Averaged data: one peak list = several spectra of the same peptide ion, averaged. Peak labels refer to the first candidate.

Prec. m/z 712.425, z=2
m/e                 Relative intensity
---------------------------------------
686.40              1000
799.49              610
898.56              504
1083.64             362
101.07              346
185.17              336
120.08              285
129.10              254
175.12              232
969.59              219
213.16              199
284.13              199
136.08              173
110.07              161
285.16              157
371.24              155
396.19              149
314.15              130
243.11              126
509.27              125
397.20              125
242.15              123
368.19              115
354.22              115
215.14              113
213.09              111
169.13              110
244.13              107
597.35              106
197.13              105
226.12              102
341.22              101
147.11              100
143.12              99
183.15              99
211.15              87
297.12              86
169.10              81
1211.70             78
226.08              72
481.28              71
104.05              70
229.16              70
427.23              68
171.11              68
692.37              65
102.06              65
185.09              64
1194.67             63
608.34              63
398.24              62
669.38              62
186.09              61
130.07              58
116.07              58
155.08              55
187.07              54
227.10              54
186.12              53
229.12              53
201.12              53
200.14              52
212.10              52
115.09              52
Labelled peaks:
175.12,y1 +R
371.24,y3 +PV
686.40,y6 +PAF
799.49,y7 +L
898.56,y8 +V
969.59,y9 +A
1083.64,y10 +N
1211.70,y11 +Q
213.16,b2 +VL
341.22,b3 +Q
354.22,y3-NH3
669.38,y6-NH3
1194.67,y11-NH3
509.27,b5-NH3
608.34,b6-NH3
185.17,a2
143.12,AV-CO internal
169.10,PA internal
169.13,PV-CO internal
171.11,AV internal
183.15,LP-CO internal
186.09,NA internal
197.13,PV internal
211.15,LP internal
242.15,LQ internal
243.11,QN internal
285.16,NAV internal
314.15,QNA internal
398.24,NAVL internal
427.23,LQNA internal
101.07,imm(Q)
120.08,imm(F)
Peptide candidates:
  VLQNAVLPAFPVR | 99%
Source protein: Nickel import ATP-binding protein NikE (nikE, P33594)

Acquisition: The biological source of the sample is Escherichia coli. The fragments were produced by HCD.